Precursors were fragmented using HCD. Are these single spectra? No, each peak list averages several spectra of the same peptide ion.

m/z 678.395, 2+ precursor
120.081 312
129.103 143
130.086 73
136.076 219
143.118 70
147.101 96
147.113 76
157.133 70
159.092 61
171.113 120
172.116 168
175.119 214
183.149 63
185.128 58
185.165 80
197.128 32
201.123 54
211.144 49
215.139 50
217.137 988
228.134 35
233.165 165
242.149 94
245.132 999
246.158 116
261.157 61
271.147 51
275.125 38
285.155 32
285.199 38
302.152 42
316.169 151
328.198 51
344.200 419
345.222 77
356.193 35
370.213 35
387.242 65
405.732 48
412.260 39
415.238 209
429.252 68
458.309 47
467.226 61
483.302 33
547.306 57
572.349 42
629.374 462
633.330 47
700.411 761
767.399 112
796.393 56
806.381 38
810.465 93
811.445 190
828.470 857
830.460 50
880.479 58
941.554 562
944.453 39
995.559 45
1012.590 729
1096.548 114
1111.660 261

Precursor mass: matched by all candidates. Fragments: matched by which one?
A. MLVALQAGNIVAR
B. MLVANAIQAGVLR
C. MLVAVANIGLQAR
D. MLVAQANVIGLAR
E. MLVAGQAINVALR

A fits best. How many b and y ions match? 14 for A, 7 for B, 8 for C, 8 for D and 9 for E.

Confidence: firm, 99%
What each peak is: 143.118 = VA-CO internal, 157.133 = AL-CO internal, 171.113 = VA internal, 175.119 = y(1), 185.128 = AL internal, 217.137 = a(2), 228.134 = NI internal, 242.149 = LQ internal, 245.132 = b(2), 246.158 = y(2), 285.155 = GNI internal, 328.198 = y(3)-NH3, 344.200 = b(3), 345.222 = y(3), 356.193 = AGNI internal, 370.213 = LQAG internal, 387.242 = a(4), 412.260 = VALQ internal, 415.238 = b(4), 458.309 = y(4), 572.349 = y(5), 629.374 = y(6), 700.411 = y(7), 811.445 = y(8)-NH3, 828.470 = y(8), 880.479 = b(9)-H2O, 941.554 = y(9), 995.559 = y(10)-NH3, 1012.590 = y(10), 1111.660 = y(11)